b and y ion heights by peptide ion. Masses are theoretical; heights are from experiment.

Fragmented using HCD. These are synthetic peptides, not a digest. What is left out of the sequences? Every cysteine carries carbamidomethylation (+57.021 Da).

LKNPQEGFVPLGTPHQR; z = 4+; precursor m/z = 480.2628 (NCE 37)
175.119 1500 <y1>
220.622 500 <y3++>
242.186 900 <b2>
269.148 1899 <y4++>
270.152 100 <y7+++>
291.174 100 <b5++>
302.503 1899 <y8+++>
303.178 1400 <y2>
319.672 200 <y5++>
348.183 600 <y6++>
356.229 1200 <b3>
384.206 100 <b7++>
404.725 1100 <y7++>
440.236 1200 <y3>
453.251 3701 <y8++>
457.740 200 <b8++>
502.785 100 <y9++>
537.289 8501 <y4>
539.291 400 <b15+++>
581.341 200 <b5>
638.337 1100 <y5>
695.358 10000 <y6>
710.383 100 <b6>
767.405 700 <b7>
808.442 4199 <y7>
905.495 3701 <y8>
914.473 1100 <b8>

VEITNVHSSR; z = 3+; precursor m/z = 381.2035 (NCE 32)
175.119 2100 <y1>
229.118 2700 <b2>
243.625 1600 <y4++>
262.151 1300 <y2>
293.159 1300 <y5++>
349.183 5400 <y3>
350.180 1899 <y6++>
397.214 300 <b7++>
400.704 3201 <y7++>
457.246 600 <y8++>
486.242 10000 <y4>
557.293 200 <b5>
585.310 3601 <y5>
699.353 4900 <y6>
800.401 6602 <y7>

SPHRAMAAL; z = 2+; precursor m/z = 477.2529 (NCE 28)
132.102 3601 <y1>
185.092 1200 <b2>
203.139 2000 <y2>
340.668 1801 <b6++>
376.187 5498 <b7++>
385.211 10000 <y7++>
411.706 6401 <b8++>
433.737 1600 <y8++>
549.289 800 <b5>
632.355 1400 <y6>
680.330 1500 <b6>
751.367 3000 <b7>
769.414 3701 <y7>
822.404 3401 <b8>

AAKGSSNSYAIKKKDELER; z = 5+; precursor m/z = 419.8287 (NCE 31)
143.081 1000 <b2>
175.119 4199 <y1>
271.176 400 <b3>
304.162 1300 <y2>
328.198 400 <b4>
331.161 400 <y5++>
349.205 400 <y8+++>
386.900 500 <y9+++>
395.209 1400 <y6++>
410.579 1899 <y10+++>
415.230 1300 <b5>
417.246 1899 <y3>
459.256 2600 <y7++>
464.933 1700 <y11+++>
493.944 3301 <y12+++>
502.262 1400 <b6>
517.283 300 <b15+++>
523.304 6001 <y8++>
531.958 300 <y13+++>
546.288 2900 <y4>
560.969 700 <y14+++>
579.846 4199 <y9++>
589.979 500 <y15+++>
608.987 1400 <y16+++>
615.364 10000 <y10++>
661.315 3301 <y5>
696.896 2600 <y11++>
740.412 1400 <y12++>
789.410 3799 <y6>
797.433 800 <y13++>
840.949 700 <y14++>
917.505 2300 <y7>
1045.600 500 <y8>

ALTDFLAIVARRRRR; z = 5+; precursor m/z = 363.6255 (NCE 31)
175.119 5698 <y1>
185.128 2800 <b2>
244.164 200 <y3++>
286.176 200 <b3>
322.215 200 <y4++>
323.881 400 <y7+++>
331.220 300 <y2>
361.576 1600 <y8+++>
385.255 8799 <y9+++>
401.203 600 <b4>
422.950 5698 <y10+++>
435.784 200 <y6++>
471.972 10000 <y11+++>
485.318 1000 <y7++>
510.315 6499 <y12+++>
541.860 800 <y8++>
543.997 2400 <y13+++>
548.271 200 <b5>
577.379 2900 <y9++>
633.921 1200 <y10++>
707.455 300 <y11++>